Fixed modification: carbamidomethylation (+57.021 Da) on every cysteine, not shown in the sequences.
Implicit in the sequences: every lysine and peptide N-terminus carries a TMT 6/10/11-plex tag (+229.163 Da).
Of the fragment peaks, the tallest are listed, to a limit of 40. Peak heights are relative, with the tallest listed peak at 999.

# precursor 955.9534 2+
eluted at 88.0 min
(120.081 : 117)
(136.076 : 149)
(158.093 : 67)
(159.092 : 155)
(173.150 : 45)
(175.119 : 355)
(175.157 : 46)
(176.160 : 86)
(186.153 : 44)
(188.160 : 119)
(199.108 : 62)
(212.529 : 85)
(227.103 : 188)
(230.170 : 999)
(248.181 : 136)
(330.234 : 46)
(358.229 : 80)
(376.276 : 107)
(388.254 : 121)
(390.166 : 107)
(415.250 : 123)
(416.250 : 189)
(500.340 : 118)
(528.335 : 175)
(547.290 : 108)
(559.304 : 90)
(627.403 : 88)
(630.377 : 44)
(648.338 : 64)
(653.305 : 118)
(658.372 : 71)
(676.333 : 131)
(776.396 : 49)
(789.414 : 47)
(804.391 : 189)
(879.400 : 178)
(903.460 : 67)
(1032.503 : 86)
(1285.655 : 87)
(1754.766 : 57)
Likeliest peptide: WMEQVEPEYWER (0.99)
Mods: only the fixed ones | Calculated monoisotopic mass: 1909.8872 Da | Error: +2.7 ppm | Precursor neutral mass: 1909.892 Da | Order not shown by the fragments: P7-E8, Y9-E11
Ion assignments:
imm(Y) 136.08
y1-NH3 158.09
imm(W) 159.09
y1 175.12
intact tag 230.17
a1 388.25
int. PEY 390.17
b1 416.25
b2 547.29
a3 648.34
y4 653.31
b3 676.33
a4 776.40
b4 804.39
y6 879.40
b5 903.46
b6 1032.50

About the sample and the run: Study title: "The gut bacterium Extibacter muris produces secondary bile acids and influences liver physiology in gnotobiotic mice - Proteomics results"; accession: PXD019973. Organism: Mus musculus. The digestion used trypsin. These spectra were measured on Q Exactive HF.